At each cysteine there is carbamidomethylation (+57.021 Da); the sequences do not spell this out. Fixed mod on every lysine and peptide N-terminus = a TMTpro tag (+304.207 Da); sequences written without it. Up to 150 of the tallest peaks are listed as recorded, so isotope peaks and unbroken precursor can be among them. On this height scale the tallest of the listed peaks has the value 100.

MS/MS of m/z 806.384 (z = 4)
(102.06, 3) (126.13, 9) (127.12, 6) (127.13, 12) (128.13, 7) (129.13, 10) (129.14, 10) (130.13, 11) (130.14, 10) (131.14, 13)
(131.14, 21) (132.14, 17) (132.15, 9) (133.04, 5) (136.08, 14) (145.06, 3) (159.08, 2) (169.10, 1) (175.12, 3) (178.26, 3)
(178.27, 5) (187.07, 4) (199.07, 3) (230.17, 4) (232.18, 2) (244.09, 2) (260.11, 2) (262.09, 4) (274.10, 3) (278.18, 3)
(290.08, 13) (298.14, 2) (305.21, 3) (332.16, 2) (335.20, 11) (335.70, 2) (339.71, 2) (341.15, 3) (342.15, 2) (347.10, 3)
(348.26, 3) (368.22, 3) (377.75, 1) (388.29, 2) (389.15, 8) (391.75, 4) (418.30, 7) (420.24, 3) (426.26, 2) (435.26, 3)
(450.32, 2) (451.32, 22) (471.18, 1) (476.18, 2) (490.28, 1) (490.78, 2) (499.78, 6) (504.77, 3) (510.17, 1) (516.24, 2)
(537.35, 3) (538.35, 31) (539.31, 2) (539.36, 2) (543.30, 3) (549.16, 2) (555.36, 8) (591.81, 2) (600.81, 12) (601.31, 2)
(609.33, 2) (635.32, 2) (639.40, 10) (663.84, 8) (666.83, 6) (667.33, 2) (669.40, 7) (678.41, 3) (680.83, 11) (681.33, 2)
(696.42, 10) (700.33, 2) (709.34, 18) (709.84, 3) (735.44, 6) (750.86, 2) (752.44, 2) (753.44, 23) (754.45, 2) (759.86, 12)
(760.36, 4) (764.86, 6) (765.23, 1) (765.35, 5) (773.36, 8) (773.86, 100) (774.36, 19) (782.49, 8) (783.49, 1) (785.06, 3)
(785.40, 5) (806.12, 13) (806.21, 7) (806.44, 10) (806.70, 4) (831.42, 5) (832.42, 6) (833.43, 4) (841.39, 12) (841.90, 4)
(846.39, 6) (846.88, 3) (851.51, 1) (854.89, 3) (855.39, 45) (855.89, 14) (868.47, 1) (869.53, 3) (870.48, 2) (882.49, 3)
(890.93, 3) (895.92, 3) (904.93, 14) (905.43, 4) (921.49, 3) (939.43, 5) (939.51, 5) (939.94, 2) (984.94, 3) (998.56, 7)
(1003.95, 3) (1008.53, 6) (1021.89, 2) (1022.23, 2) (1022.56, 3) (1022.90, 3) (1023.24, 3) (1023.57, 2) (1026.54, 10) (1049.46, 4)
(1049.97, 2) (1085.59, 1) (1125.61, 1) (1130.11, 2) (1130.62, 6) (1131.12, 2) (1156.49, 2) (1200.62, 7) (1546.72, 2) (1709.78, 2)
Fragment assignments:
* 451.32 = y1 +K
* 538.35 = y2 +S
* 639.40 = y3 +T
* 696.42 = y4 +G
* 753.44 = y5 +G
* 882.49 = y6 +E
* 939.51 = y7 +G
* 1026.54 = y8 +S
* 1125.61 = y9 +V
* 418.30 = b1 +I
* 555.36 = b2 +H
* 278.18 = b2²⁺
* 669.40 = b3 +N
* 335.20 = b3²⁺
* 782.49 = b4 +L
* 391.75 = b4²⁺
* 435.26 = b5²⁺ +S
* 998.56 = b6 +E
* 499.78 = b6²⁺
* 1085.59 = b7 +S
* 543.30 = b7²⁺
* 1200.62 = b8 +D
* 600.81 = b8²⁺
* 680.83 = b9²⁺ +C
* 709.34 = b10²⁺ +G
* 1546.72 = b11 +E
* 773.86 = b11²⁺
* 1709.78 = b12 +Y
* 855.39 = b12²⁺
* 904.93 = b13²⁺ +V
* 984.94 = b14²⁺ +C
* 1049.46 = b15²⁺ +E
* 678.41 = y4-H2O
* 339.71 = y4-H2O²⁺
* 735.44 = y5-H2O
* 368.22 = y5-H2O²⁺
* 921.49 = y7-H2O
* 1008.53 = y8-H2O
* 504.77 = y8-H2O²⁺
* 537.35 = b2-H2O
* 851.51 = b5-H2O
* 426.26 = b5-H2O²⁺
* 490.78 = b6-H2O²⁺
* 591.81 = b8-H2O²⁺
* 700.33 = b10-H2O²⁺
* 764.86 = b11-H2O²⁺
* 846.39 = b12-H2O²⁺
* 895.92 = b13-H2O²⁺
* 145.06 = internal SG
* 159.08 = internal GT
* 187.07 = internal GE
* 244.09 = internal GEG
* 260.11 = internal VC
* 262.09 = internal CE-CO
* 274.10 = internal SGE
* 290.08 = internal CE
* 347.10 = internal CGE
* 389.15 = internal VCE
* 476.18 = internal CEVS
* 510.17 = internal CGEY
* 102.06 = imm E
* 133.04 = imm C(cam)
* 136.08 = imm Y
* 305.21 = whole tag
* 126.13 = tag reporter
* 127.12 = tag reporter
* 127.13 = tag reporter
* 128.13 = tag reporter
* 129.13 = tag reporter
* 129.14 = tag reporter
* 130.13 = tag reporter
* 130.14 = tag reporter
* 131.14 = tag reporter
* 131.14 = tag reporter
* 132.14 = tag reporter
* 132.15 = tag reporter
* 335.70 = b3²⁺ 13C
* 539.36 = y2 13C
* 601.31 = b8²⁺ 13C
* 681.33 = b9²⁺ 13C
* 709.84 = b10²⁺ 13C
* 754.45 = y5 13C
* 765.35 = b11-H2O²⁺ 13C
* 774.36 = b11²⁺ 13C
* 783.49 = b4 13C
* 846.88 = b12-H2O²⁺ 13C
* 855.89 = b12²⁺ 13C
* 905.43 = b13²⁺ 13C
* 1049.97 = b15²⁺ 13C
Proposed sequence: IHNLSESDCGEYVCEVSGEGGTSK
Match confidence: 99%
Explained intensity: 77%
Cleavages seen: 23 of 23
Protein: Titin (Ttn, A2ASS6)
Location: 34567-34590

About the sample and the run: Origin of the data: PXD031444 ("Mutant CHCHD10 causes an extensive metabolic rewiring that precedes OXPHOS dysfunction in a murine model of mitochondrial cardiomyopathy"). The sample analysed here came from Mus musculus. Sample details: material: heart. Digested with trypsin. Setup: Orbitrap Fusion Lumos, HCD.